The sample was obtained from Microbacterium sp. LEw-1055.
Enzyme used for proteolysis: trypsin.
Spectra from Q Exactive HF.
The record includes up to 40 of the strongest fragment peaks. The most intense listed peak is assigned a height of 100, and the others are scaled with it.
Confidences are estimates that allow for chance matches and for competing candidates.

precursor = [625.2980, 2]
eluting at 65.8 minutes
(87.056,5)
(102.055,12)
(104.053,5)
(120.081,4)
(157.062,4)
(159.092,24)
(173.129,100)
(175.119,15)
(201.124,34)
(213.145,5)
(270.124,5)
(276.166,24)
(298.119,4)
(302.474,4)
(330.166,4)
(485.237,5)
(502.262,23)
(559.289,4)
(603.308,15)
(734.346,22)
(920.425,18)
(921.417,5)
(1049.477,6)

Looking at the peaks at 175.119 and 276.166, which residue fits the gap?
The residue mass of threonine (T) is 101.048, which matches the gap of 101.047.

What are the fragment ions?
  175.119 y1+
  276.166 y2+
  502.262 y4+
  603.308 y5+
  734.346 y6+
  920.425 y7+
  1049.477 y8+
  201.124 b2+
  330.166 b3+
  485.237 y4-NH3+
  173.129 a2+
  102.055 imm E
  104.053 imm M
  159.092 imm W

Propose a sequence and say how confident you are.
SLEWMTPETR [99%]

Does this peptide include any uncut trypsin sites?
No.

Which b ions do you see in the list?
b2 and b3.

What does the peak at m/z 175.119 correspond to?
m/z 175.119 is identified as y1+, representing the last residue (R), charge 1+.